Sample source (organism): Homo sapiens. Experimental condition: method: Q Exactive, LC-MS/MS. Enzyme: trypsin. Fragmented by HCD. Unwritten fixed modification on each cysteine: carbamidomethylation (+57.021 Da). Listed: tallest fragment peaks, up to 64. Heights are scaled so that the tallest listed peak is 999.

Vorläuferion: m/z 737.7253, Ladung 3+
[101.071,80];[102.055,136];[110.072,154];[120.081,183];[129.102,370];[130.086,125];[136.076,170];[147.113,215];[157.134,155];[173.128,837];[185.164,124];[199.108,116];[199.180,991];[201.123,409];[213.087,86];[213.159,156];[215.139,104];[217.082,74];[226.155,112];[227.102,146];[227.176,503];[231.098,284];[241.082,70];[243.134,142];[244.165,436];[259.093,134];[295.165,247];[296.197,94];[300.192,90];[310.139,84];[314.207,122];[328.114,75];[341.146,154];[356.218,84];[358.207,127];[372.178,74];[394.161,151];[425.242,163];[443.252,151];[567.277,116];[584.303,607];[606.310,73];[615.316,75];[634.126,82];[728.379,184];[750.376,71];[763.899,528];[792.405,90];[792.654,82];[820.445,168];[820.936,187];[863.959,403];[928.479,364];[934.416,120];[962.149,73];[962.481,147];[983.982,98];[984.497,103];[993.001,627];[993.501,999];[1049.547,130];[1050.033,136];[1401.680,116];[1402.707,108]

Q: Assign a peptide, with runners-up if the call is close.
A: LLEESIANLNRSTSVPENPK (very high, 99%)

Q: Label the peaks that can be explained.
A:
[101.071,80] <n/a>;[102.055,136] <Imm-E>;[110.072,154] <n/a>;[120.081,183] <n/a>;[129.102,370] <y1-18>;[130.086,125] <y1-17>;[136.076,170] <n/a>;[147.113,215] <y1>;[157.134,155] <n/a>;[173.128,837] <int(SI-28)>;[185.164,124] <n/a>;[199.108,116] <int(PE-28)>;[199.180,991] <a2>;[201.123,409] <int(SI)>;[213.087,86] <n/a>;[213.159,156] <n/a>;[215.139,104] <int(LE-28)>;[217.082,74] <int(ES)>;[226.155,112] <y2-18>;[227.102,146] <int(PE)>;[227.176,503] <b2>;[231.098,284] <int(EE-28)>;[241.082,70] <int(EE-18)>;[243.134,142] <int(LE)>;[244.165,436] <y2>;[259.093,134] <int(EE)>;[295.165,247] <n/a>;[296.197,94] <n/a>;[300.192,90] <n/a>;[310.139,84] <n/a>;[314.207,122] <n/a>;[328.114,75] <n/a>;[341.146,154] <int(PEN)>;[356.218,84] <b3>;[358.207,127] <y3>;[372.178,74] <int(LEE)>;[394.161,151] <n/a>;[425.242,163] <n/a>;[443.252,151] <n/a>;[567.277,116] <y5-17>;[584.303,607] <y5>;[606.310,73] <y11-17^2>;[615.316,75] <n/a>;[634.126,82] <n/a>;[728.379,184] <y13^2>;[750.376,71] <n/a>;[763.899,528] <y14^2>;[792.405,90] <n/a>;[792.654,82] <n/a>;[820.445,168] <y15^2>;[820.936,187] <n/a>;[863.959,403] <y16^2>;[928.479,364] <y17^2>;[934.416,120] <n/a>;[962.149,73] <n/a>;[962.481,147] <n/a>;[983.982,98] <n/a>;[984.497,103] <b18^2>;[993.001,627] <y18^2>;[993.501,999] <y18^2 iso1>;[1049.547,130] <y19^2>;[1050.033,136] <n/a>;[1401.680,116] <n/a>;[1402.707,108] <n/a>

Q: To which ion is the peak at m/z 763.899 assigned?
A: The peak at m/z 763.899 is the ion y14^2, which here means the last 14 residues (ANLNRSTSVPENPK), charge 2+.